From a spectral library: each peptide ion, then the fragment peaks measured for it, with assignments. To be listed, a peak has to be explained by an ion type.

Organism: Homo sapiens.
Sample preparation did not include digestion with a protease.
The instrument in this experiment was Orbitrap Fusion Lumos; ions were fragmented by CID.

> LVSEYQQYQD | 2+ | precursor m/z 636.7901
262.103, 163 = y2
408.141, 62 = y3-17
420.187, 140 = int YQQ
425.166, 406 = y3
429.234, 229 = b4
553.226, 733 = y4
574.287, 130 = b5-18
592.299, 601 = b5
681.285, 404 = y5
720.357, 1000 = b6
844.347, 236 = y6
848.415, 820 = b7
1011.481, 568 = b8
1139.540, 140 = b9
Est. probability: 0.99

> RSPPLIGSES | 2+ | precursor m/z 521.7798
217.081, 98 = y2-18
361.134, 245 = y4-18
379.145, 221 = y4
460.253, 1000 = b9-18^2
469.259, 425 = b9^2
492.230, 255 = y5
551.328, 419 = b5
664.413, 829 = b6
721.436, 194 = b7
799.424, 50 = y8
808.468, 258 = b8
Est. probability: 0.99

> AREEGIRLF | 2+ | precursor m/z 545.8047
211.119, 167 = b2-17
406.722, 1000 = b7^2
486.229, 508 = b4
501.768, 292 = y8-17^2
605.377, 573 = y5
656.336, 281 = b6
734.421, 310 = y6
795.411, 427 = b7-17
845.449, 165 = y7-18
863.463, 741 = y7
Est. probability: 0.99